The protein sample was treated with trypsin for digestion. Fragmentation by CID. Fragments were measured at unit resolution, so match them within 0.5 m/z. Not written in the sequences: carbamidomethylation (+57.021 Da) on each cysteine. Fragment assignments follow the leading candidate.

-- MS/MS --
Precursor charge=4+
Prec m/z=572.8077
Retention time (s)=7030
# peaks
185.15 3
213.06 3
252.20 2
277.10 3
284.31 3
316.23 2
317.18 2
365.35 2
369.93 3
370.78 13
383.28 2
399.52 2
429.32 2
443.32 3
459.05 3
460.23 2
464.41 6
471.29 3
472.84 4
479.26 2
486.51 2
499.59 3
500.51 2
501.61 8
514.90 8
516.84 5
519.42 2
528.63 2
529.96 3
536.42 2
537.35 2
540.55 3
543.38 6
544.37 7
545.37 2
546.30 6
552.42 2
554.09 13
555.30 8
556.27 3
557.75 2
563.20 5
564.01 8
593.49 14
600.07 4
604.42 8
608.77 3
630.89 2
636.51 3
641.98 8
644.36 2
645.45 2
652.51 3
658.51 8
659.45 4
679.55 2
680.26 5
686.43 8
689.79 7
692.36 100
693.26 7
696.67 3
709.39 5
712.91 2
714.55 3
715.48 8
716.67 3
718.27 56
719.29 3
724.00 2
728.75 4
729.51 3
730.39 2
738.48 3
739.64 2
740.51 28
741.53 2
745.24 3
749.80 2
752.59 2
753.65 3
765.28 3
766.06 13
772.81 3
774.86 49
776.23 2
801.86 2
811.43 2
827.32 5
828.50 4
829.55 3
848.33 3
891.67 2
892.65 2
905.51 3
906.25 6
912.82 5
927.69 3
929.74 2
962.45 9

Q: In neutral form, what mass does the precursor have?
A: It is 2287.202 Da, since (m/z − 1.00728) × 4 gives that value.

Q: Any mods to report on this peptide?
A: Yes; a heavy SILAC label on R1, a heavy SILAC label on K7 and a heavy SILAC label on K19.

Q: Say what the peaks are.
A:
365.35	y3 +LPK[+8.0142]
464.41	y4 +V
593.49	y5 +E
740.51	y6 +F
370.78	y6²⁺
738.48	b6
718.27	b12²⁺
774.86	b13²⁺ +L
962.45	b16²⁺ +FEV
766.06	b13-H2O²⁺
741.53	y6+i

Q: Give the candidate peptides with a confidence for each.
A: R[+10.0083]ISEIEK[+8.0142]MEEDGLFEVLPK[+8.0142], probability 0.99